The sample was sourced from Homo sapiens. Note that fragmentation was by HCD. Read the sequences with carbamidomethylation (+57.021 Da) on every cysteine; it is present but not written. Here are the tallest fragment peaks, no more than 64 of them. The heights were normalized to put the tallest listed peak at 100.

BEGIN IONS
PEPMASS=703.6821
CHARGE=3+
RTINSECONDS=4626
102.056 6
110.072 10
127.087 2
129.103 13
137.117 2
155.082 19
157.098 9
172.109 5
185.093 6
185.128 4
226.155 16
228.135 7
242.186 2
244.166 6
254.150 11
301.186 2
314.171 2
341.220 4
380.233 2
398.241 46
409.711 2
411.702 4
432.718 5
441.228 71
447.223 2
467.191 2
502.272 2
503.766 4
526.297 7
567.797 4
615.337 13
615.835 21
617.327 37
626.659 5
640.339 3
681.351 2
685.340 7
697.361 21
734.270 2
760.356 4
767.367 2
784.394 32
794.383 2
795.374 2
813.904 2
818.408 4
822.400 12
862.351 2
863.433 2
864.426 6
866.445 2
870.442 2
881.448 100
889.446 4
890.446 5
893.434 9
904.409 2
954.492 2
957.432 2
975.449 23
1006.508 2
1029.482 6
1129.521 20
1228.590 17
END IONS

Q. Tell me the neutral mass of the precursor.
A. Evaluating 3 × (m/z − 1.00728) gives 2108.024 Da.

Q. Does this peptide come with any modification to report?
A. No modifications to list.

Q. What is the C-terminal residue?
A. It is lysine (K).

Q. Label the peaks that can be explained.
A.
| m/z | ion |
|---|---|
| 102.056 | E immonium |
| 127.087 | int. PG-CO |
| 129.103 | y1-H2O |
| 155.082 | int. PG |
| 157.098 | int. GV |
| 185.093 | int. PS |
| 226.155 | y2-H2O |
| 242.186 | b2 |
| 244.166 | y2 |
| 254.150 | int. PGV |
| 301.186 | y3 |
| 380.233 | y4-H2O |
| 398.241 | y4 |
| 432.718 | y10-NH3++ |
| 441.228 | y10++ |
| 502.272 | b4 |
| 526.297 | y6 |
| 567.797 | y13++ |
| 640.339 | y7 |
| 697.361 | y8 |
| 760.356 | b6 |
| 767.367 | y9-NH3 |
| 784.394 | y9 |
| 795.374 | y18-H2O++ |
| 863.433 | y10-H2O |
| 864.426 | y10-NH3 |
| 881.448 | y10 |
| 904.409 | b8 |
| 957.432 | b9-H2O |
| 975.449 | b9 |
| 1129.521 | b11 |
| 1228.590 | b12 |

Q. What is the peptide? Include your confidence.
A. IKMEEESGAPGVPSGNGAPGPK
Certainty: 99%
Next best: nothing close